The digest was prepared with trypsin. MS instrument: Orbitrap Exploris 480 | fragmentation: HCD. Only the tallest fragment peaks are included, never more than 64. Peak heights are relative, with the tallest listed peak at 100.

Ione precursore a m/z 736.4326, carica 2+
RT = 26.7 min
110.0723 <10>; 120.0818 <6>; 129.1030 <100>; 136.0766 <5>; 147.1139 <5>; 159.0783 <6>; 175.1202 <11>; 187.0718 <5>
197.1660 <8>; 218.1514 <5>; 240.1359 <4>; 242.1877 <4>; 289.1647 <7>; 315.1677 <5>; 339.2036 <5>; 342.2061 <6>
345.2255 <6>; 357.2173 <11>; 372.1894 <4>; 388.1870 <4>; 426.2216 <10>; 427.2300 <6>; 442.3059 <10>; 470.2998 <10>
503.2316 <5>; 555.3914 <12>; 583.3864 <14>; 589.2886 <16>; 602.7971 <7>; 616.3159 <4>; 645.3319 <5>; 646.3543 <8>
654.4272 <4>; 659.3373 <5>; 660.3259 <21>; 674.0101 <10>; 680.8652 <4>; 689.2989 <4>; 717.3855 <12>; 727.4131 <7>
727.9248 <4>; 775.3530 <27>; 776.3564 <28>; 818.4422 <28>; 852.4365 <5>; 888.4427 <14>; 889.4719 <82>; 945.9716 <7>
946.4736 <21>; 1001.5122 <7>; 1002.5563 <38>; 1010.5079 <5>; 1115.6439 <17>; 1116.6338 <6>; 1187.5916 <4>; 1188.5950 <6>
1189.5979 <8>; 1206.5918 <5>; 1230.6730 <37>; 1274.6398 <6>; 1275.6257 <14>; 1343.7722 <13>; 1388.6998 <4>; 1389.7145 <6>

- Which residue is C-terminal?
  That is arginine (R).

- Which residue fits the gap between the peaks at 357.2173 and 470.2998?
  Difference 113.0825, in line with leucine or isoleucine (L/I) (residue mass 113.0841).

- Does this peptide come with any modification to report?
  No modifications to list.

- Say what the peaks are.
  y1 175.1202
y3 345.2255
y6 646.3543
y7 717.3855
y8 818.4422
y9 889.4719
y10 1002.5563
y11 1115.6439
y12 1230.6730
y13 1343.7722
b2 242.1877
b3 357.2173
b4 470.2998
b5 583.3864
b6 654.4272
b3-H2O 339.2036
a4 442.3059
a5 555.3914
parent-H2O++ 727.4131
parent-NH3++ 727.9248
internal IDL 342.2061

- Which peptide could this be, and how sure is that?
  KIDLIATATAEGIR (prob. 99%)
Probable co-eluting peptide: GEKGMADKLSGELLDAYHNR (3+, m/z 735.37): b2 187.0718, y2 289.1647, b3 315.1677, b4 372.1894, y3 426.2216, b5 503.2316, y4 589.2886, y5 660.3259, b7 689.2989, y6 775.3530, y7 888.4427, y10 1187.5916